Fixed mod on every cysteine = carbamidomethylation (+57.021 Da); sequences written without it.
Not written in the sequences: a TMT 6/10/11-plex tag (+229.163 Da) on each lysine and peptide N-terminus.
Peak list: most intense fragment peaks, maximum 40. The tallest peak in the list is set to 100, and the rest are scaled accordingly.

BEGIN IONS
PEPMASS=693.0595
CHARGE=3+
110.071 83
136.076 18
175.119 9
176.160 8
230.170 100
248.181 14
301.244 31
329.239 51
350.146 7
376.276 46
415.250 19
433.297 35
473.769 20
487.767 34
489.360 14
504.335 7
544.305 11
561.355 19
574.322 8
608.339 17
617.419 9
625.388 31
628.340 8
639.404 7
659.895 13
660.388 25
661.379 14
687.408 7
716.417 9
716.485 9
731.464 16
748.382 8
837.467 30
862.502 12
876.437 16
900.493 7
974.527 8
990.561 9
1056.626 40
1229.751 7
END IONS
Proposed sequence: GQPLPDHLQMAVQGK (firm, 99%)
Mass error: +0.5 ppm; Backbone bonds with an ion: 10 of 14; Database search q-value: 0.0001; Protein match: SWI/SNF-related matrix-associated actin-dependent regulator of chromatin subfamily A member 4 (Smarca4, Q8K1P7); Protein positions: 193-207; Taxon: Rattus norvegicus; Measured neutral mass: 2076.157 Da
Fragment matches:
m/z 376.28: y1 +K
m/z 433.30: y2 +G
m/z 561.36: y3 +Q
m/z 731.46: y5 +AV
m/z 862.50: y6 +M
m/z 990.56: y7 +Q
m/z 415.25: b2 +GQ
m/z 625.39: b4 +PL
m/z 837.47: b6 +PD
m/z 974.53: b7 +H
m/z 487.77: b7(2+)
m/z 544.31: b8(2+) +L
m/z 608.34: b9(2+) +Q
m/z 350.15: int PDH
m/z 110.07: H immonium
m/z 230.17: tag ion

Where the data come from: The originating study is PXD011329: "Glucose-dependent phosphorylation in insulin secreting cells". The origin of the sample is Rattus norvegicus. Recorded for this sample: strain: INS-1E; material: cell lysate; medium: Krebs-Ringer bicarbonate HEPES buffer; multiplexed conditions: high glucose 16.7 mM and low glucose 2.5 mM at 5, 30 and 60 min. Enzyme: trypsin. The instrument in this experiment was LTQ Orbitrap Elite.